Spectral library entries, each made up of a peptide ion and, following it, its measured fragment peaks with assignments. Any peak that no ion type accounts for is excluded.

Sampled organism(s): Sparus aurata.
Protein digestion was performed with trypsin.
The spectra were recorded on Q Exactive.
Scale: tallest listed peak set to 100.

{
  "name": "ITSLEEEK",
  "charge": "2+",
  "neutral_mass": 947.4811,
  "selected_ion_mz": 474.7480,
  "peaks": [[74.060, 5, "T immonium"], [84.045, 4, "E-H2O immonium"], [84.081, 6, "K-NH3 immonium"], [86.097, 100, "L/I immonium"], [102.055, 3, "E immonium"], [129.102, 8, "y1-H2O"], [130.086, 4, "y1-NH3"], [147.112, 7, "y1"], [171.076, 2, "internal TS-H2O"], [173.128, 3, "internal SL-CO"], [187.143, 25, "a2"], [189.086, 5, "internal TS"], [197.128, 4, "b2-H2O"], [201.122, 4, "internal SL"], [215.138, 11, "b2"], [241.081, 2, "internal EE-H2O"], [258.144, 4, "y2-H2O"], [259.091, 2, "internal EE"], [276.154, 6, "y2"], [284.159, 3, "b3-H2O"], [330.164, 2, "internal SLE"], [387.185, 5, "y3-H2O"], [405.196, 4, "y3"], [516.228, 2, "y4-H2O"], [534.238, 5, "y4"], [647.322, 3, "y5"], [734.353, 19, "y6"], [835.400, 12, "y7"]]
}
Match confidence: 0.99